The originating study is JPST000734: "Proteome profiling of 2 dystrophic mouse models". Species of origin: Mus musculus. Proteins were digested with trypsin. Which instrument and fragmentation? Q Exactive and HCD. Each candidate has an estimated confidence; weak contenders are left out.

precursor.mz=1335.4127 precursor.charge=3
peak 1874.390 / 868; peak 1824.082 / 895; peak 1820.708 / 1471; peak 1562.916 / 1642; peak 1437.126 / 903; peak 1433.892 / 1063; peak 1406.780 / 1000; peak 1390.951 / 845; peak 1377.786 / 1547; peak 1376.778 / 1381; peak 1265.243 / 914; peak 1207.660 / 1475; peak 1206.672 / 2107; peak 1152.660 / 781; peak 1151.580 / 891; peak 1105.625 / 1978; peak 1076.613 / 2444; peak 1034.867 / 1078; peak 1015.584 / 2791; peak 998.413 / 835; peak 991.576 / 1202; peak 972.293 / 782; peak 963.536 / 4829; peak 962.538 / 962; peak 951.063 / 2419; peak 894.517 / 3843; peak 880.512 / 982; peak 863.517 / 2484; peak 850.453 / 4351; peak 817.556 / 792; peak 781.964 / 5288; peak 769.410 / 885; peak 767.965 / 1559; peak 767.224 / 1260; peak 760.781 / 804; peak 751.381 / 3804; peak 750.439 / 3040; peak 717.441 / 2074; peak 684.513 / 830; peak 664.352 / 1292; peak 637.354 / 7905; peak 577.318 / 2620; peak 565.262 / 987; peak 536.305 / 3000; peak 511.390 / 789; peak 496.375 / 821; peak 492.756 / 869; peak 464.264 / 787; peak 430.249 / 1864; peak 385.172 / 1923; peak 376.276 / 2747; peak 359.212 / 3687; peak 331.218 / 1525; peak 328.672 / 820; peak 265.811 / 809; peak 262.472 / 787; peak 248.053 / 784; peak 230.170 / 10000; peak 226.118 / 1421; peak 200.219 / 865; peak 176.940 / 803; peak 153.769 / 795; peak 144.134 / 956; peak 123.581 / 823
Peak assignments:
376.276 y1 +K[+229.1629]
536.305 y2 +C[+57.0215]
637.354 y3 +T
750.439 y4 +I
863.517 y5 +L
991.576 y6 +Q
1105.625 y7 +N
1206.672 y8 +T
1376.778 y10 +GI
359.212 b1 +[+229.1629]-E
430.249 b2 +A
577.318 b3 +F
664.352 b4 +S
751.381 b5 +S
850.453 b6 +V
963.536 b7 +I
1076.613 b8 +I
1433.892 b9 +K[+229.1629]
717.441 b9++
1562.916 b10 +E
781.964 b10++
894.517 b12++ +PQ
951.063 b13++ +I
1015.584 b14++ +E
1207.660 b18++
331.218 a1
226.118 internal PQ
385.172 internal PTAD
230.170 cleaved tag
1377.786 y10 M+1
Top hit: [+229.1629]-EAFSSVIIK[+229.1629]EPQIEPTADLTGITNQLITC[+57.0215]K[+229.1629] (99%)
Mods: a TMT 6/10/11-plex tag on the N-terminus, a TMT 6/10/11-plex tag on K9, carbamidomethylation on C29 and a TMT 6/10/11-plex tag on K30; Monoisotopic mass: 4003.2160 Da; Error: +0.1 ppm; Share of listed intensity explained: 74%; Cleavages seen: 23 of 29; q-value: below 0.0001; Precursor neutral mass: 4003.216 Da